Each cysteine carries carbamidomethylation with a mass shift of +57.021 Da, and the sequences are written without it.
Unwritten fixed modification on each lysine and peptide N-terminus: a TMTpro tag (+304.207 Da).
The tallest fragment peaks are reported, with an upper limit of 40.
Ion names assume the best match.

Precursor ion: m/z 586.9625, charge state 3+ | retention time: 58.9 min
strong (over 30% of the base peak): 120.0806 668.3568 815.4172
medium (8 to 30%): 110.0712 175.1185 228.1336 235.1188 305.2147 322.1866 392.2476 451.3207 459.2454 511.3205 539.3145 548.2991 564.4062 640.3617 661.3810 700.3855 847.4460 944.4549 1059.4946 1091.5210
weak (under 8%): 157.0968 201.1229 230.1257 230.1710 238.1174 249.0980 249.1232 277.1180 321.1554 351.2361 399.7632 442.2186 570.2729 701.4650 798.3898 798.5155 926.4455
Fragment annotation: 175.1185 y1 +R, 322.1866 y2 +F, 459.2454 y3 +H, 230.1257 y3^2, 700.3855 y5 +IQ, 1091.5210 y8 +FED, 392.2476 b1 +S, 539.3145 b2 +F, 668.3568 b3 +E, 815.4172 b4 +F, 944.4549 b5 +E, 1059.4946 b6 +D, 442.2186 y3-17, 570.2729 y4-17, 798.3898 y6-17, 926.4455 b5-18, 511.3205 a2, 640.3617 a3, 249.1232 int(FE-28), 277.1180 int(FE), 110.0712 imm(H), 120.0806 imm(F), 305.2147 whole tag
Candidate: SFEFEDIQHFR
Assignment confidence: 99%
Next best: n/a
Modifications: only the fixed ones; Calculated mass: 1757.8698 Da; Precursor mass error: -2.3 ppm; Bond coverage: 9 of 10; Neutral mass: 1757.866 Da; Order taken from the database: I7-Q8

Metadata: The sample was taken from Homo sapiens. Recorded for this sample: material: cells. Enzyme: trypsin. Fragmented using HCD.